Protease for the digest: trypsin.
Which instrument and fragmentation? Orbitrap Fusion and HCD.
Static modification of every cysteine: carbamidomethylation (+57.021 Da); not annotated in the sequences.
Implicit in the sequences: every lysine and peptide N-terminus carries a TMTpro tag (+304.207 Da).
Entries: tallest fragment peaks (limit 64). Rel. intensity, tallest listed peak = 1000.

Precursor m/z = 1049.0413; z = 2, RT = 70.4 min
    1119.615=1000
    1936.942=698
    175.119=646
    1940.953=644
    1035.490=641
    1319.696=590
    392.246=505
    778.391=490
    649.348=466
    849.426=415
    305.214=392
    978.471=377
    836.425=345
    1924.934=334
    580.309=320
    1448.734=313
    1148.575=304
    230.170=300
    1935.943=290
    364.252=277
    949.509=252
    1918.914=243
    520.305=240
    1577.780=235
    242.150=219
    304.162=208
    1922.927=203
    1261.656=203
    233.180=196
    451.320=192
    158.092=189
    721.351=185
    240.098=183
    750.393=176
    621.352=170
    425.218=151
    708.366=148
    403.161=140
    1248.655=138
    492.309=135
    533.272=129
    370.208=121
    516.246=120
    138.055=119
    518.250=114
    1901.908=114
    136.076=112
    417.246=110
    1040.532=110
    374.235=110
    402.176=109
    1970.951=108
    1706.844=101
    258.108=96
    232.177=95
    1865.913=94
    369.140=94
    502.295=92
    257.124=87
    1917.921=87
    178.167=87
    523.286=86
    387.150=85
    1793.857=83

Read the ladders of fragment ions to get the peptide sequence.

The neutral mass of the precursor (m/z 1049.0413, 2+) is 2096.068 Da.

We read the y series from the C-terminus, starting from water plus a proton (19.018):
y1 175.119: +156.101 = R
y2 304.162: +129.043 = E
y3 417.246: +113.084 = L/I
y4 580.309: +163.063 = Y
y5 708.366: +128.057 = Q
y6 836.425: +128.059 = Q
y7 949.509: +113.084 = L/I
y9 1119.615: +170.106 = a gap that fits A + V, or G + L/I (order open)
y10 1248.655: +129.040 = E
y11 1319.696: +71.041 = A
y12 1448.734: +129.038 = E
y13 1577.780: +129.046 = E
Whole peptide (MH+) minus the last y ion: 519.30 = a gap that fits N + T, or Q + S, after taking off the terminal +304.21 (order open)

Here is the b series, read from the N-terminus and starting from a proton (1.007):
b1 392.246: +391.239 = S with the terminal +304.21
b2 520.305: +128.059 = Q
b3 649.348: +129.043 = E
b4 778.391: +129.043 = E
b5 849.426: +71.035 = A
b6 978.471: +129.045 = E
b7 1035.490: +57.019 = G
b8 1148.575: +113.085 = L/I
b9 1261.656: +113.081 = L/I

Spectrum assigned to SQEEAEGILQQYIER (calc. 2096.071 Da). The steps do not tell L from I, so the letters chosen there are not shown by the ladders.

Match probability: 0.99
Marked peaks: 136.076 (immonium Y), 158.092 (y1-NH3), 175.119 (y1), 240.098 (int(QE-H2O)), 242.150 (int(LQ)), 257.124 (int(QQ)), 258.108 (int(QE)), 304.162 (y2), 305.214 (cleaved tag), 364.252 (a1), 369.140 (int(QEE-H2O)), 370.208 (int(LQQ)), 387.150 (int(QEE)), 392.246 (b1), 417.246 (y3), 492.309 (a2), 502.295 (b2-H2O), 520.305 (b2), 523.286 (y8-NH3++), 533.272 (int(LQQY)), 580.309 (y4), 621.352 (a3), 649.348 (b3), 708.366 (y5), 750.393 (a4), 778.391 (b4), 836.425 (y6), 849.426 (b5), 949.509 (y7), 978.471 (b6), 1035.490 (b7), 1040.532 (p-NH3++), 1119.615 (y9), 1148.575 (b8), 1248.655 (y10), 1261.656 (b9), 1319.696 (y11), 1448.734 (y12), 1577.780 (y13)